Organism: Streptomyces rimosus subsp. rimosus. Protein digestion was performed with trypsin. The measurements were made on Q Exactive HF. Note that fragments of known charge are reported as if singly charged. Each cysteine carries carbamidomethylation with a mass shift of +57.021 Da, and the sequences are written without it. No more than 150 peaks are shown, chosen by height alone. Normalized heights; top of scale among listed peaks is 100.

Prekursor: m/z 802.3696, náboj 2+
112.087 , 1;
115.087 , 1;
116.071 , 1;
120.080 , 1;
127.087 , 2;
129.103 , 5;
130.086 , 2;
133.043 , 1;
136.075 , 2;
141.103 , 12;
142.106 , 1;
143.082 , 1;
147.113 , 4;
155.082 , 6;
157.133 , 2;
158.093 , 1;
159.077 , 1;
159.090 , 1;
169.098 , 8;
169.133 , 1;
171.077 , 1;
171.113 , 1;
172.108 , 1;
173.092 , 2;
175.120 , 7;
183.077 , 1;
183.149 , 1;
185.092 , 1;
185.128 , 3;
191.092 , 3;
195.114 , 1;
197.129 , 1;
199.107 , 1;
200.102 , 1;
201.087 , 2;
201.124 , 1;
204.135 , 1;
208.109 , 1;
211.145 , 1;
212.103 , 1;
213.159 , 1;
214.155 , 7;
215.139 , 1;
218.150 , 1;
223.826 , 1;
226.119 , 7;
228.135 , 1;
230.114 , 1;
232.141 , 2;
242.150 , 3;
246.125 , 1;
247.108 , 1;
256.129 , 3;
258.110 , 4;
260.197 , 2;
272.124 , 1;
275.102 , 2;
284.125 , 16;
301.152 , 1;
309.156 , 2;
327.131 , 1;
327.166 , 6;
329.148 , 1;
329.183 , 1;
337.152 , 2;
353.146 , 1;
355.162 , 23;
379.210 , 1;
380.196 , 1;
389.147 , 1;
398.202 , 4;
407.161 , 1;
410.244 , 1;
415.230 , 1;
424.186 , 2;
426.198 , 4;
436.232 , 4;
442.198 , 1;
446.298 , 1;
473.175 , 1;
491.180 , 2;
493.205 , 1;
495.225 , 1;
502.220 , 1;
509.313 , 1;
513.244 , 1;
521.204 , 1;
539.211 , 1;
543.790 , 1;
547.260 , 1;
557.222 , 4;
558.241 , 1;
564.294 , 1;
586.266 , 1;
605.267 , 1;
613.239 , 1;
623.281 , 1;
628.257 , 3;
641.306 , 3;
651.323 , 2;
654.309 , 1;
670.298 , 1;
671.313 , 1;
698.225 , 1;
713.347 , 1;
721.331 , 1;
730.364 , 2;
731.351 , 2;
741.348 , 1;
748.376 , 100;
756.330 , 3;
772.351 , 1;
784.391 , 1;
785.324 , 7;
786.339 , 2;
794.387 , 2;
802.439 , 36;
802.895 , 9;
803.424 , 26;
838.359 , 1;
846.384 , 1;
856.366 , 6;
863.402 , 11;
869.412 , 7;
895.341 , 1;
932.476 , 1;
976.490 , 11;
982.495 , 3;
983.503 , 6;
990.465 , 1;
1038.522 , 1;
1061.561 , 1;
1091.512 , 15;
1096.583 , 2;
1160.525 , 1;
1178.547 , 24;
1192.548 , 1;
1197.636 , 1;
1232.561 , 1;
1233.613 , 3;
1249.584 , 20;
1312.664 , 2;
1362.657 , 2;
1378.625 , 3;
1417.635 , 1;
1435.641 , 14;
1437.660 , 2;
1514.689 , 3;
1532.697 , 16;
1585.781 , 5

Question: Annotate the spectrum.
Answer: 175.120 -> y(1) +R, 232.141 -> y(2) +G, 379.210 -> y(3) +F, 436.232 -> y(4) +G, 564.294 -> y(5) +Q, 651.323 -> y(6) +S, 748.376 -> y(7) +P, 863.402 -> y(8) +D, 976.490 -> y(9) +L, 1091.512 -> y(10) +D, 1178.547 -> y(11) +S, 1249.584 -> y(12) +A, 1378.625 -> y(13) +E, 1435.641 -> y(14) +G, 1532.697 -> y(15) +P, 169.098 -> b(2) +AP, 226.119 -> b(3) +G, 355.162 -> b(4) +E, 426.198 -> b(5) +A, 628.257 -> b(7) +SD, 741.348 -> b(8) +L, 856.366 -> b(9) +D, 158.093 -> y(1)-NH3, 547.260 -> y(5)-NH3, 730.364 -> y(7)-H2O, 731.351 -> y(7)-NH3, 846.384 -> y(8)-NH3, 1232.561 -> y(12)-NH3, 1417.635 -> y(14)-H2O, 1514.689 -> y(15)-H2O, 208.109 -> b(3)-H2O, 337.152 -> b(4)-H2O, 495.225 -> b(6)-H2O, 838.359 -> b(9)-H2O, 141.103 -> a(2), 327.166 -> a(4), 398.202 -> a(5), 713.347 -> a(8), 127.087 -> internal-PG-CO, 155.082 -> internal-PG, 159.077 -> internal-AS, 173.092 -> internal-EA-CO, 183.077 -> internal-EA-H2O, 185.092 -> internal-PS, 201.087 -> internal-EA, 258.110 -> internal-GEA, 284.125 -> internal-PGE, 442.198 -> internal-PGEAS, 557.222 -> internal-PGEASD, 112.087 -> imm. R-NH3, 120.080 -> imm. F, 142.106 -> a(2) 13C

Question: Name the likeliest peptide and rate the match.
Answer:
#1 APGEASDLDPSQGFGR - 0.99

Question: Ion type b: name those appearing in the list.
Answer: b2, b3, b4, b5, b7, b8 and b9.

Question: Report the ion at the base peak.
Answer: Ion: y(7). m/z: 748.376. Corresponds to the last 7 residues (PSQGFGR), charge 1+.

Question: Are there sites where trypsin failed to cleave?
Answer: None present.

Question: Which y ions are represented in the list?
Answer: y1, y2, y3, y4, y5, y6, y7, y8, y9, y10, y11, y12, y13, y14 and y15.